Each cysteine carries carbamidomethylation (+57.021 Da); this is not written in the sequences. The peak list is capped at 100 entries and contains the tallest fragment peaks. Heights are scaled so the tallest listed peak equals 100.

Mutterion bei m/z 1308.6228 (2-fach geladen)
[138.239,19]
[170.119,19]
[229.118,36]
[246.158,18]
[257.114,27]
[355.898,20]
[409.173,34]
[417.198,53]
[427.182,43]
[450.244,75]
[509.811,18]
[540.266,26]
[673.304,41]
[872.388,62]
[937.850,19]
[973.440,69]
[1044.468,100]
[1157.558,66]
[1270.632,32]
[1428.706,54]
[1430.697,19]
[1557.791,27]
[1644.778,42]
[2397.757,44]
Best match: (ac)-DVTSLDWNTNGTLLATGSYDGFAR
Confidence: 40%
Explained peaks: y2 (246.158); y4 (450.244); y8 (872.388); y10 (1044.468); y11 (1157.558); y12 (1270.632); y14 (1428.706); b2 (257.114); b6 (673.304); b8 (973.440); b4-H2O (427.182); b5-H2O (540.266); a2 (229.118); TGSY internal (409.173); TSLD internal (417.198)

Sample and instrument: The digest was prepared with trypsin. Fragmentation technique: HCD.